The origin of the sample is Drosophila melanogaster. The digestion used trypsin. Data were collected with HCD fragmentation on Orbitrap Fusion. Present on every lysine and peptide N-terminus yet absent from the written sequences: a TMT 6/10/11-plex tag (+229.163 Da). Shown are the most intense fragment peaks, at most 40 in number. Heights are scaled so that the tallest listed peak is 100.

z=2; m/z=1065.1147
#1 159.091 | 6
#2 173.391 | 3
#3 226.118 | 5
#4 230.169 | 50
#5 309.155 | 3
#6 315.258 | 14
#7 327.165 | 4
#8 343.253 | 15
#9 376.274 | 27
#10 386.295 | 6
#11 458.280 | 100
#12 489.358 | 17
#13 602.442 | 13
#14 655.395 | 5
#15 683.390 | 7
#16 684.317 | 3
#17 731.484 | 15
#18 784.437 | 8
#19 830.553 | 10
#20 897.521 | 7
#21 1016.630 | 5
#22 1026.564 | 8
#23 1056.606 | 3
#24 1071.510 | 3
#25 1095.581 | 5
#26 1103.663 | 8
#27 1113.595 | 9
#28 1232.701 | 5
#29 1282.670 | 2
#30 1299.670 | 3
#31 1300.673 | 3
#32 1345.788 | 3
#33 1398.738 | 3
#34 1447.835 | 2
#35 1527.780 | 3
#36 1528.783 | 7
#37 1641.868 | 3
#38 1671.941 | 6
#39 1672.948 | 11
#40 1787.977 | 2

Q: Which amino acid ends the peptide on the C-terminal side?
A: K, that is, lysine.

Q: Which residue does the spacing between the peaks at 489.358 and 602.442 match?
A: A difference of 113.084 is observed; it matches leucine or isoleucine (L/I), residue mass 113.084.

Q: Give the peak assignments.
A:
376.274 → y1+ +K
489.358 → y2+ +L
602.442 → y3+ +I
731.484 → y4+ +E
830.553 → y5+ +V
1016.630 → y6+ +W
1103.663 → y7+ +S
1232.701 → y8+ +E
1345.788 → y9+ +L
1671.941 → y12+ +PQT
343.253 → b1+ +I
458.280 → b2+ +D
683.390 → b4+ +PQ
784.437 → b5+ +T
897.521 → b6+ +L
1026.564 → b7+ +E
1113.595 → b8+ +S
1299.670 → b9+ +W
1398.738 → b10+ +V
1527.780 → b11+ +E
1095.581 → b8-H2O+
315.258 → a1+
655.395 → a4+
1056.606 → precursor-NH3++
226.118 → internal PQ
309.155 → internal PQT-H2O
327.165 → internal PQT
159.091 → Imm-W
230.169 → tag ion
1300.673 → b9+ M+1
1672.948 → y12+ M+1

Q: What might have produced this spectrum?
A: {"IDPQTLESWVEILK": "firm, 99%"}

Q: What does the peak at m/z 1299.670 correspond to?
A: The peak at m/z 1299.670 is assigned to b9+, which represents the first 9 residues (IDPQTLESW), charge 1+.